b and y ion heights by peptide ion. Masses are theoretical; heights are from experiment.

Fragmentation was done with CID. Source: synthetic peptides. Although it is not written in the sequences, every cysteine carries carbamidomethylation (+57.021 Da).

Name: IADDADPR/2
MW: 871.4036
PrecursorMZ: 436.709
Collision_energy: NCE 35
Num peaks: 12
175.119 1 y1
185.128 10 b2
272.172 100 y2
300.155 3 b3
387.199 3 y3
415.182 6 b4
458.236 3 y4
486.219 3 b5
573.263 6 y5
601.246 78 b6
688.290 33 y6
759.327 5 y7

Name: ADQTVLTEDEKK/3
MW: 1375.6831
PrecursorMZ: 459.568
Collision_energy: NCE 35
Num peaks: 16
187.071 23 b2
275.208 5 y2
315.130 4 b3
375.187 5 y6^2
416.178 3 b4
431.729 15 y7^2
481.264 19 y8^2
515.246 3 b5
519.277 2 y4
531.787 41 y9^2
595.817 100 y10^2
628.330 2 b6
648.320 2 y5
653.330 54 y11^2
749.368 4 y6
862.452 2 y7

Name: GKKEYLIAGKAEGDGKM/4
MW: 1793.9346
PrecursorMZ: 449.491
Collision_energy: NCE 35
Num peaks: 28
150.058 2 y1
186.124 5 b2
303.666 1 b5^2
321.824 3 y10^3
335.175 7 y3
359.518 8 y11^3
360.208 20 b6^2
363.554 1 b10^3
416.750 35 b7^2
430.247 3 b12^3
482.232 100 y10^2
487.596 6 b14^3
507.223 5 y5
537.280 9 y15^3
538.774 40 y11^2
544.827 3 b10^2
549.302 4 b16^3
580.345 1 b11^2
595.316 3 y12^2
606.325 4 b5
636.266 2 y6
644.867 1 b12^2
676.848 1 y13^2
707.303 5 y7
719.409 12 b6
730.891 2 b14^2
759.402 2 b15^2
832.493 2 b7

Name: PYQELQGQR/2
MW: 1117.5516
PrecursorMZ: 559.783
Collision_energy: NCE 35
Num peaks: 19
175.119 5 y1
261.123 33 b2
301.174 1 y5^2
303.178 5 y2
360.199 52 y3
365.696 1 y6^2
389.182 32 b3
429.725 5 y7^2
488.258 44 y4
511.257 16 y8^2
518.225 27 b4
601.342 44 y5
631.309 19 b5
730.384 68 y6
759.367 20 b6
816.389 3 b7
858.443 100 y7
944.447 7 b8
1021.506 15 y8

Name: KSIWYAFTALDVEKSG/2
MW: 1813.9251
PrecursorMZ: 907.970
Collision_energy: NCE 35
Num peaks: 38
291.166 6 y3
329.218 6 b3
420.209 9 y4
460.240 6 y9^2
499.261 6 b8^2
515.298 18 b4
519.277 12 y5
534.779 9 b9^2
569.293 6 y11^2
591.321 12 b10^2
634.304 18 y6
648.835 21 b11^2
650.825 12 y12^2
678.361 21 b5
698.369 9 b12^2
743.864 12 y13^2
747.388 12 y7
749.398 26 b6
762.890 9 b13^2
800.406 6 y14^2
818.425 26 y8
826.938 9 b14^2
843.922 35 y15^2
870.454 100 b15^2
896.466 21 b7
919.473 12 y9
997.514 18 b8
1066.542 24 y10
1068.551 15 b9
1137.579 35 y11
1181.635 24 b10
1296.662 35 b11
1300.642 29 y12
1395.731 32 b12
1486.721 21 y13
1524.773 56 b13
1599.805 6 y14
1686.837 12 y15

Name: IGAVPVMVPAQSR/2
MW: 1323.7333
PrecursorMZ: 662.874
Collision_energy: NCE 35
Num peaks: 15
242.150 11 b3
341.218 15 b4
438.271 2 b5
461.247 2 y4
492.768 33 y9^2
537.340 3 b6
542.303 4 y10^2
558.299 22 y5
606.332 1 y12^2
657.368 4 y6
668.380 2 b7
767.448 10 b8
788.408 9 y7
887.477 2 y8
984.530 100 y9

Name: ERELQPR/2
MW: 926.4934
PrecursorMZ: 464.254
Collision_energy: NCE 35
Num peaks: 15
175.119 14 y1
264.642 5 b4^2
272.172 21 y2
286.151 7 b2
321.682 2 y5^2
328.672 2 b5^2
377.198 2 b6^2
400.230 100 y3
415.194 9 b3
513.314 14 y4
528.278 7 b4
642.357 14 y5
656.336 19 b5
753.389 5 b6
798.458 5 y6

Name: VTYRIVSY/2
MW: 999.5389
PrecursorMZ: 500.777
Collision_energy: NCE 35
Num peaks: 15
182.081 26 y1
201.123 10 b2
269.113 68 y2
366.724 2 b6^2
368.182 4 y3
410.240 9 b7^2
451.243 3 y7^2
481.266 2 y4
520.288 4 b4
633.372 10 b5
637.367 4 y5
732.440 100 b6
800.430 31 y6
819.472 32 b7
901.478 4 y7

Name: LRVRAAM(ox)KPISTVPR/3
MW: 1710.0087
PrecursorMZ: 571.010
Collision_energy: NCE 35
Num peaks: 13
175.119 29 y1
272.172 43 y2
371.240 14 y3
385.232 29 y7^2
471.787 29 b8^2
472.288 29 y4
522.797 29 y9^2
559.320 100 y5
672.404 14 y6
720.429 43 b13^2
721.419 29 y13^2
769.457 71 y7
897.552 14 y8

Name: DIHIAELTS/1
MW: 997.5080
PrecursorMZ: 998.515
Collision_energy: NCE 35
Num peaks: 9
366.177 12 b3
479.261 19 b4
550.298 14 b5
633.345 1 y6
679.341 49 b6
770.404 9 y7
792.425 100 b7
883.488 5 y8
893.473 75 b8

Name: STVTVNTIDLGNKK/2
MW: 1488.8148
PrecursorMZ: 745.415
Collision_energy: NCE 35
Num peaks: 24
275.208 2 y2
288.155 1 b3
389.251 9 y3
446.272 13 y4
488.271 6 b5
501.783 7 y9^2
551.317 11 y10^2
559.356 85 y5
602.314 48 b6
651.375 50 y12^2
674.383 32 y6
701.899 12 y13^2
703.362 5 b7
787.467 17 y7
816.446 2 b8
888.515 24 y8
931.473 17 b9
1002.558 100 y9
1044.557 1 b10
1101.626 30 y10
1202.674 36 y11
1215.622 2 b12
1301.742 5 y12
1343.717 3 b13

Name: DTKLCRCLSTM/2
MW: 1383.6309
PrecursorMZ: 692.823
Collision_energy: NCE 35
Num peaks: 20
251.106 2 y2
338.138 1 y3
345.177 1 b3
458.261 6 b4
467.715 2 b7^2
520.738 1 y8^2
524.257 9 b8^2
567.773 11 b9^2
584.785 15 y9^2
611.253 2 y5
618.292 13 b5
635.309 100 y10^2
767.354 7 y6
774.393 4 b6
927.385 26 y7
934.423 3 b7
1040.469 23 y8
1047.507 12 b8
1134.539 4 b9
1168.563 1 y9

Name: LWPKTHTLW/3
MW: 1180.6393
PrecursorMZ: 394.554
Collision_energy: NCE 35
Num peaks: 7
205.097 5 y1
300.171 22 b2
419.229 1 y3
432.740 8 b7^2
441.745 100 y7^2
489.282 4 b8^2
534.785 7 y8^2

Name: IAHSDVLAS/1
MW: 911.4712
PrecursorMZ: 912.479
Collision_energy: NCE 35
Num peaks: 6
322.187 1 b3
524.246 5 b5
623.315 35 b6
728.357 13 y7
736.399 51 b7
807.436 100 b8